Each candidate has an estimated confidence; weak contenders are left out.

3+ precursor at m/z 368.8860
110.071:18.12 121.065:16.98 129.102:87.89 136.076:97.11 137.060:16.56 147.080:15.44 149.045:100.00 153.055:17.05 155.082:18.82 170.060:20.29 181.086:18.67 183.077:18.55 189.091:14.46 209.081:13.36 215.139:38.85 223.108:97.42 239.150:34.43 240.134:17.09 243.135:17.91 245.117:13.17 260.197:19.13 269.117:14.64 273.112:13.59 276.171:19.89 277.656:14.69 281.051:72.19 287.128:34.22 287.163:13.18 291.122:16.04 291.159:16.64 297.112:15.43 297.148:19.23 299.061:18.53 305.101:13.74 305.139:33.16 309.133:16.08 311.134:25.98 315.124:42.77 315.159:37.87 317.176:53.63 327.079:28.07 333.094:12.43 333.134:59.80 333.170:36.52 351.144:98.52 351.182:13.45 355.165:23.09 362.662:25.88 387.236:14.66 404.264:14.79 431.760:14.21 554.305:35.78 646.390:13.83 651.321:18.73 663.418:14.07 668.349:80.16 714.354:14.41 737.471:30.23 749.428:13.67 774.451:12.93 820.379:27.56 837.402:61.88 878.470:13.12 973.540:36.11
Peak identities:
- 260.197: y2+
- 663.418: y5+
- 431.760: y7++
- 243.135: b2+
- 973.540: b8+
- 646.390: y5-NH3+
- 774.451: y6-NH3+
- 215.139: a2+
Potential peptides:
1. IEAQQKFKI: 90%
Mass error: +2.1 ppm
Matched intensity: 9%
Backbone bonds with an ion: 4 of 8
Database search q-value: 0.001

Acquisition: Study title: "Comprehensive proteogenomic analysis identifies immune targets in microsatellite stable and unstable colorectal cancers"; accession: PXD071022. Derived from Homo sapiens. Conditions of this sample: material: primary tumor tissue (large intestine); clinical group: mucinous adenocarcinoma; extract: HLA class I peptides (W6/32 immunoprecipitation). The spectra come from peptides that were not subjected to protease digestion. Instrument of acquisition: Orbitrap Ascend.